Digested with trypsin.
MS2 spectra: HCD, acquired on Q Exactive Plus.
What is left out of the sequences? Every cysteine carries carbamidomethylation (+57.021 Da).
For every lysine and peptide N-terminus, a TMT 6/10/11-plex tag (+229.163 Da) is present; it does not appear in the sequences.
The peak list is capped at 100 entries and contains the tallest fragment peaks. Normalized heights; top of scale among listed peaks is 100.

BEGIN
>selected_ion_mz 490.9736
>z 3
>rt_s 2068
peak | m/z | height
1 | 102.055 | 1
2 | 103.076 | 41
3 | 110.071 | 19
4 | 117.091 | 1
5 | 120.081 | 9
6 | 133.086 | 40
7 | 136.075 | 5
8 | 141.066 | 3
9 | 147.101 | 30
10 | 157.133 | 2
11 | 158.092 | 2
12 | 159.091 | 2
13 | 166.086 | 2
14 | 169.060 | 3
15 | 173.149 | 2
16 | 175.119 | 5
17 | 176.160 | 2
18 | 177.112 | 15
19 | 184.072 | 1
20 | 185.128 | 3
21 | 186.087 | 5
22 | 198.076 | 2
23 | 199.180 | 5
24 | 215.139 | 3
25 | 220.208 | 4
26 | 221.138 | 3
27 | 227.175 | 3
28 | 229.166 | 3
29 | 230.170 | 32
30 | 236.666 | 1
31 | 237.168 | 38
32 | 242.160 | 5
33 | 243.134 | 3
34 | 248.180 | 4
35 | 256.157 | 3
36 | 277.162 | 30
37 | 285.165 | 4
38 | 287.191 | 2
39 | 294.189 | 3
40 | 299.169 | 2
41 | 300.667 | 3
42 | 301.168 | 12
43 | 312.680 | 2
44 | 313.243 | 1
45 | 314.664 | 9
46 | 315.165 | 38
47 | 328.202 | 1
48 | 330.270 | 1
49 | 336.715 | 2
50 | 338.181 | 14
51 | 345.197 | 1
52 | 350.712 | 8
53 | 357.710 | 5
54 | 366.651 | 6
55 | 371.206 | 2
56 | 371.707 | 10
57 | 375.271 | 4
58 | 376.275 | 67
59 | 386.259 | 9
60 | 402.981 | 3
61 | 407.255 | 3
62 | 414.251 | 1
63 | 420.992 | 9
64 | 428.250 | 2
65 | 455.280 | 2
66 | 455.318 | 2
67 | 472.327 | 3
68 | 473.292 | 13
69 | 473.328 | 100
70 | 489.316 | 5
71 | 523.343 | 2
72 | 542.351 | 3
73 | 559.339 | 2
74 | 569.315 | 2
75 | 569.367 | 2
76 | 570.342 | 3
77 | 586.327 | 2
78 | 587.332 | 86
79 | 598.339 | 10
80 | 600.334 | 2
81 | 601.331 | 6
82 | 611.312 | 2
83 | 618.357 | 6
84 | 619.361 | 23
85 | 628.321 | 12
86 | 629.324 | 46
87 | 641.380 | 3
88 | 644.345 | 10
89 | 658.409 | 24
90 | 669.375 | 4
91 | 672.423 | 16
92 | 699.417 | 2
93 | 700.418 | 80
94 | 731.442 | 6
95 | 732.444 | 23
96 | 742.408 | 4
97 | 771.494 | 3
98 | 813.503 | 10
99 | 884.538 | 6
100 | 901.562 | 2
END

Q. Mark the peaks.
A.
- 376.275: y1+
- 473.328: y2+
- 237.168: y2++
- 294.189: y3++
- 658.409: y4+
- 771.494: y5+
- 287.191: b1+
- 386.259: b2+
- 473.292: b3+
- 587.332: b4+
- 700.418: b5+
- 813.503: b6+
- 884.538: b7+
- 455.318: y2-H2O+
- 570.342: y3-NH3+
- 641.380: y4-NH3+
- 455.280: b3-H2O+
- 559.339: a4+
- 672.423: a5+
- 157.133: int LA-CO
- 158.092: int AN-CO
- 185.128: int LA
- 186.087: int AN
- 199.180: int IL-CO
- 227.175: int IL
- 299.169: int LAN
- 315.165: int SNI
- 428.250: int SNIL
- 230.170: tag ion

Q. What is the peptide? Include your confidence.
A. GVSNILANPK, probability 99%
Likely co-fragmented peptide: FDHILENK, charge 3, m/z 491.95; its peaks: y3+ 619.361, b3+ 629.324, y4+ 732.444, b4+ 742.408